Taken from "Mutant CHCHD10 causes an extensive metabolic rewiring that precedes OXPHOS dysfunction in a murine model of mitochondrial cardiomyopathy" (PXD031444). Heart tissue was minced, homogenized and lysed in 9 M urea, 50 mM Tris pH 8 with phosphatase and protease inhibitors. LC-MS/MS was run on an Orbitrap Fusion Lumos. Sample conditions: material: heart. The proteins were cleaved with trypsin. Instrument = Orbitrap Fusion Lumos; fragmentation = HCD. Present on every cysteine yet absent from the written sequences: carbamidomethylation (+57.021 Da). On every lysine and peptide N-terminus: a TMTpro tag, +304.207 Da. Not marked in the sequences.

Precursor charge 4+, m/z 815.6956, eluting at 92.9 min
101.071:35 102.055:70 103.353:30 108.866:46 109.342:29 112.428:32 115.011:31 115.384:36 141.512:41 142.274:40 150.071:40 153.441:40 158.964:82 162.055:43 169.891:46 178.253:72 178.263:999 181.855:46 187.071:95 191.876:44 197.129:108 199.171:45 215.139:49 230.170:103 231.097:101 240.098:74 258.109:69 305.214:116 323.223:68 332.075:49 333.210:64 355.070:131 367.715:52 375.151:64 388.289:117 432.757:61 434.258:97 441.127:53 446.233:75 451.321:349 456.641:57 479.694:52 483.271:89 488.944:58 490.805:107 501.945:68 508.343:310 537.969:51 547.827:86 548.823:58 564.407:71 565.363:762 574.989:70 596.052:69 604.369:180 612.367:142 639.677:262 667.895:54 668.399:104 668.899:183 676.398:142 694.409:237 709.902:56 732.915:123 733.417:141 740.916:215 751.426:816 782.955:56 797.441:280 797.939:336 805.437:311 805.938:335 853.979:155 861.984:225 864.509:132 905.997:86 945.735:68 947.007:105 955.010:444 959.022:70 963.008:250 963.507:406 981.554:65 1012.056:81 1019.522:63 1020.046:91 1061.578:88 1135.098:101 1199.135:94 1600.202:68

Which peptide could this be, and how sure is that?
1. ENKNLQEEISDLTDQVSLSGK (prob. 90%)

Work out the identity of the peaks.
955.01 = b11++ | 963.51 = y15++ isotope | 451.32 = y1 | 797.94 = b8++ isotope | 508.34 = y2 | 797.44 = b8++ | 963.01 = y15++ | 604.37 = b5++ | 853.98 = b9++ | 676.40 = y10++ | 733.42 = b7++ isotope | 732.92 = b7++ | 305.21 = tag ion | 490.81 = b3++ | 668.40 = b6++ | 434.26 = b1 | 547.83 = b4++ | 102.06 = immonium E | 101.07 = immonium Q

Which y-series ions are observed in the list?
y1, y2, y10 and y15.

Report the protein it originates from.
Myosin-7B (Myh7b, A2AQP0), residues 1508 to 1528.